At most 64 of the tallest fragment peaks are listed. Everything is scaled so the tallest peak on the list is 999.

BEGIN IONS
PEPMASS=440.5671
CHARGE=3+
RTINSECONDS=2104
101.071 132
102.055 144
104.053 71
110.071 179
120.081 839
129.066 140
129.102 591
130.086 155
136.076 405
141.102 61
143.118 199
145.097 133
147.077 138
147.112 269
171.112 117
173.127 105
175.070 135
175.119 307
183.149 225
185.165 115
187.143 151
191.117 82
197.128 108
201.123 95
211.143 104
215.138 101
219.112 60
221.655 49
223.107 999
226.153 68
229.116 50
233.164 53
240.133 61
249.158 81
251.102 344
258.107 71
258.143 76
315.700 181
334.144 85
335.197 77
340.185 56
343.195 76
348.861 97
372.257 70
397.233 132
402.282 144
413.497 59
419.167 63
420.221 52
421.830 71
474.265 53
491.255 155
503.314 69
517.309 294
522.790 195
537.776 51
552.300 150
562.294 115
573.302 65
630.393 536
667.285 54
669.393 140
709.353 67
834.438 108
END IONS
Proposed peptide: SSTPIEMAVKEK (90%)
Error: -0.6 ppm; Share of listed intensity explained: 21%; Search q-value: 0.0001; Precursor neutral mass: 1318.679 Da; Order not fixed by the main ion series: E6-A8, V9-E11
Fragment ions: Imm-E = 102.055, Imm-M = 104.053, y1-H2O = 129.102, y1-NH3 = 130.086, a2 = 147.077, y1 = 147.112, b2 = 175.070, b3-H2O = 258.107, y2-H2O = 258.143, y9+++ = 348.861, y8++ = 474.265, y4 = 503.314, y9++ = 522.790, y7 = 834.438

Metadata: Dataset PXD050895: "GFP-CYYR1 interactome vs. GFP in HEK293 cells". The sample was taken from Homo sapiens. Experimental condition: strain: HEK293; material: cell lysate; extract: GFP-Trap affinity pull-down. Proteolysis: trypsin. The peptide ions were fragmented by HCD; the mass spectrometer was Q Exactive HF-X.